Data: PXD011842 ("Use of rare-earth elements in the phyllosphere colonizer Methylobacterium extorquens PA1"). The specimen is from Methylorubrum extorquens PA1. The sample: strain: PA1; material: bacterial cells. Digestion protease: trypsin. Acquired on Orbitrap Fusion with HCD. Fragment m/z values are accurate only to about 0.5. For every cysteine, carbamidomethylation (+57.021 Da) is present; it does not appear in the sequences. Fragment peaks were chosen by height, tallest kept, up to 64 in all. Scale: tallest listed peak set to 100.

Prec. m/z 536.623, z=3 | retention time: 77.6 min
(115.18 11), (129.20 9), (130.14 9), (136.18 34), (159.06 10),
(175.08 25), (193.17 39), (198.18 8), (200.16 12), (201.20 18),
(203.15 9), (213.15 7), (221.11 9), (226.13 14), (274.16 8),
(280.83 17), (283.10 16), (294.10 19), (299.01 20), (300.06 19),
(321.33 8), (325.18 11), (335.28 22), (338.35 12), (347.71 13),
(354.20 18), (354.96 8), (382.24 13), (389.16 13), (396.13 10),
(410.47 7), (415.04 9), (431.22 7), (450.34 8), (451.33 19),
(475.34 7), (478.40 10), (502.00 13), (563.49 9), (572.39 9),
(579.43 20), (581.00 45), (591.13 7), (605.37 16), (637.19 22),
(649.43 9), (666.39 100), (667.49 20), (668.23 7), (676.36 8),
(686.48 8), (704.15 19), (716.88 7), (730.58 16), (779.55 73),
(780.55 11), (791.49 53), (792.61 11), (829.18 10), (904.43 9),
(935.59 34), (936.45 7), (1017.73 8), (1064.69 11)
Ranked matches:
#1 GYNLPQGVISQLYR, very high
Molecular formula: C73H114N20O21; Calculated mass: 1606.8467 Da; Explained intensity: 46%; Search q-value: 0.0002; Measured neutral mass: 1606.847 Da
Ion assignments:
666.39  y5
779.55  y6
581.00  y10²⁺
193.17  a2
935.59  y8
136.18  Imm-Y
175.08  y1
335.28  b3
667.49  y5+i
579.43  y4
451.33  y3
338.35  y2
780.55  y6+i
649.43  y5-NH3
203.15  b2-H2O
221.11  b2
936.45  y8+i
431.22  b4-NH3